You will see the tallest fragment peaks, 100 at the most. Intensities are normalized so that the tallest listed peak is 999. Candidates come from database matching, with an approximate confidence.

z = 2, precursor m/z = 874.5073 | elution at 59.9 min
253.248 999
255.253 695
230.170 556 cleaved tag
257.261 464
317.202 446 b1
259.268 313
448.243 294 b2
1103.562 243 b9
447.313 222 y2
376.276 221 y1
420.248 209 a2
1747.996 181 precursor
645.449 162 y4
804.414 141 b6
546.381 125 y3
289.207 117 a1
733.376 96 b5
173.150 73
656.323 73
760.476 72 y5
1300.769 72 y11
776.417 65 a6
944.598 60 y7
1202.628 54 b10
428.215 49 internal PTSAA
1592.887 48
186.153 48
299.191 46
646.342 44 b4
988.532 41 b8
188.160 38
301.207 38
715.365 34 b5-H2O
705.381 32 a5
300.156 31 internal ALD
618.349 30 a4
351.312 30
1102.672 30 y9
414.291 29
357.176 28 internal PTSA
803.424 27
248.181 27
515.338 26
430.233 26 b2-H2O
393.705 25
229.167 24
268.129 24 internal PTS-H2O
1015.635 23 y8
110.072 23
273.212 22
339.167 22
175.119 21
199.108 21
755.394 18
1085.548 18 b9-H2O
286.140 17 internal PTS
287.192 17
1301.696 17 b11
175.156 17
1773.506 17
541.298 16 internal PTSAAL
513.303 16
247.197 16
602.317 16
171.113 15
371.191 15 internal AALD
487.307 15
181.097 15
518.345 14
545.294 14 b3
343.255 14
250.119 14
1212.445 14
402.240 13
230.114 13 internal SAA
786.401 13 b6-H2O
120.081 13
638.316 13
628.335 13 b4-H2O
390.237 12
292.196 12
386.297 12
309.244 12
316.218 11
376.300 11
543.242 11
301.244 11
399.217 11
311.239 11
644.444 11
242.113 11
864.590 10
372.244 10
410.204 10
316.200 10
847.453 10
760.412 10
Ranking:
#1 [+229.1629]-SMPTSAALDVVAK[+229.1629]	99%
Elemental formula: C71[13C]8H136N16[15N]2O23S
Calculated monoisotopic mass: 1746.9956 Da
Cleavages seen: 11 of 12
Precursor neutral mass: 1747.000 Da

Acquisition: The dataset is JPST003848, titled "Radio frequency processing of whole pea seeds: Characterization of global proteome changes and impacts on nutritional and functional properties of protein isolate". The biological material was derived from Lathyrus oleraceus subsp. oleraceus. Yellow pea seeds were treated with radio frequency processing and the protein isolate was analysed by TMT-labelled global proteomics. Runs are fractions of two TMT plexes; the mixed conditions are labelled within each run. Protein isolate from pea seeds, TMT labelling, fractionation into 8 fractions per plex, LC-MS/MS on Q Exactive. The sample: material: seed protein isolate. Protease used: trypsin. What were the spectra measured on? Q Exactive.